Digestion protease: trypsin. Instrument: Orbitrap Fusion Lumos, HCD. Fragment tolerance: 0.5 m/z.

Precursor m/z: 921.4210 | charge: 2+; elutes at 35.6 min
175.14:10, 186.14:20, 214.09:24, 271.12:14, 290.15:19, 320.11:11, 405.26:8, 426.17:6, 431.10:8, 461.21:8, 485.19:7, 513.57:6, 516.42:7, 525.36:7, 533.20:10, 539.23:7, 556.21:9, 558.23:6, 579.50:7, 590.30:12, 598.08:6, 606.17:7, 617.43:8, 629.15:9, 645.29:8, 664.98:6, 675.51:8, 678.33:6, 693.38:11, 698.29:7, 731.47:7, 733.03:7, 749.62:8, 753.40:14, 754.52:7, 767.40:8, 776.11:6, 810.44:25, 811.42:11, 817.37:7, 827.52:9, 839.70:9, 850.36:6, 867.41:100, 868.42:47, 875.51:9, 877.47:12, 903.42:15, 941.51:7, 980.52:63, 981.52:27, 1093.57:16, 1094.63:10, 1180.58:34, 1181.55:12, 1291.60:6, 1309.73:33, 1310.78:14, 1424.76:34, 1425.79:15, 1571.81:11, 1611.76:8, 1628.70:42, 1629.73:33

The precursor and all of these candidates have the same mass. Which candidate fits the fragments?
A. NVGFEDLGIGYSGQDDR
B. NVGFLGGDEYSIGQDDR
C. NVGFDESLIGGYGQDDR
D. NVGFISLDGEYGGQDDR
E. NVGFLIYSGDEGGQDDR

Answer: C
The b and y ions that match come to 12 for A, 12 for B, 18 for C, 15 for D and 12 for E.

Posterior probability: 0.99
Annotation: 867.41 = y8, 980.52 = y9, 868.42 = y8 M+1, 1628.70 = y15, 1180.58 = y11, 1424.76 = y13, 1629.73 = y15 M+1, 1309.73 = y12, 981.52 = y9 M+1, 810.44 = y7, 214.09 = b2, 186.14 = a2, 290.15 = y2, 1093.57 = y10, 1425.79 = y13 M+1, 1310.78 = y12 M+1, 271.12 = b3, 753.40 = y6, 590.30 = y5, 1181.55 = y11 M+1, 811.42 = y7 M+1, 1571.81 = y14, 1094.63 = y10 M+1, 175.14 = y1, 533.20 = y4 or b5, 645.29 = b6-NH3, 1611.76 = y15-NH3, 405.26 = y3, 731.47 = b7-H2O, 754.52 = y6 M+1, 850.36 = y8-NH3